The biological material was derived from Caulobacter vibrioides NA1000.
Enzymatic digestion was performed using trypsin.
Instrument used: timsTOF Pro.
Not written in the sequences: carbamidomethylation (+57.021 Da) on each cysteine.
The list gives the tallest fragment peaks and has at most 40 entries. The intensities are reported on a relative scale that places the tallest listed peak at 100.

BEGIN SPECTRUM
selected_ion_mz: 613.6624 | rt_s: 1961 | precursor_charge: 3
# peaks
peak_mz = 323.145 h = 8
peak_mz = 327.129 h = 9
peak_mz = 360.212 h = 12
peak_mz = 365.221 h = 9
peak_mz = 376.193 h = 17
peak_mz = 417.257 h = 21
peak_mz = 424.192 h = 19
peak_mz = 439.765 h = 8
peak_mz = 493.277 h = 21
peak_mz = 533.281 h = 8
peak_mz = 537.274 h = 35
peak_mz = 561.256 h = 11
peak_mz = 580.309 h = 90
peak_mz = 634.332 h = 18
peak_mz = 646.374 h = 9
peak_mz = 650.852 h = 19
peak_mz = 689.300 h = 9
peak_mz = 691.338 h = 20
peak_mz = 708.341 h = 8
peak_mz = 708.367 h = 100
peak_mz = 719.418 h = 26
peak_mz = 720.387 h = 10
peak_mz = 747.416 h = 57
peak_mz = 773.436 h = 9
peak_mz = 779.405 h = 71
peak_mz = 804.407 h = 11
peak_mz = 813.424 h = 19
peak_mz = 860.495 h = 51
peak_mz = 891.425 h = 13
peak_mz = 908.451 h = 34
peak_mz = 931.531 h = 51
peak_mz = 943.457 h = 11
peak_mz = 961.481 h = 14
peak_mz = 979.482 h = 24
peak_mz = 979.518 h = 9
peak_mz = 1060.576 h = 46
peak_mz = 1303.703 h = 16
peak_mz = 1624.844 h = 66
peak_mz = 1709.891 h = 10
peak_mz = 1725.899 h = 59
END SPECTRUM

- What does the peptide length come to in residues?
  17 residues in total.

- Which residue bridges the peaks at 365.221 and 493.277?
  Subtraction gives 128.056, which matches the residue mass of glutamine (Q) (128.059).

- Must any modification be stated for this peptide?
  None to report.

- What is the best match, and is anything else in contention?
  LTNAHPIIAEAQSQFAK 99%

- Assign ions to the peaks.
  - y3 +FAK, 365.221
- y4 +Q, 493.277
- y5 +S, 580.309
- y6 +Q, 708.367
- y7 +A, 779.405
- y8 +E, 908.451
- y9 +A, 979.482
- y13++, 720.387
- y15 +NA, 1624.844
- y16 +T, 1725.899
- b5, 537.274
- b6 +P, 634.332
- b7 +I, 747.416
- b8 +I, 860.495
- b9 +A, 931.531
- b10 +E, 1060.576
- y6-NH3, 691.338
- y8-NH3, 891.425
- y9-H2O, 961.481
- y15-NH3++, 804.407
- a7, 719.418
- int. NAH, 323.145
- int. TNAH, 424.192

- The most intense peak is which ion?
  m/z 708.367 is identified as y6, representing the last 6 residues (QSQFAK), charge 1+.

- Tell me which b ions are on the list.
  b5, b6, b7, b8, b9 and b10.

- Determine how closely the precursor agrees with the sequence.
  Using the theoretical m/z of 613.6635, one obtains an error of -1.8 ppm.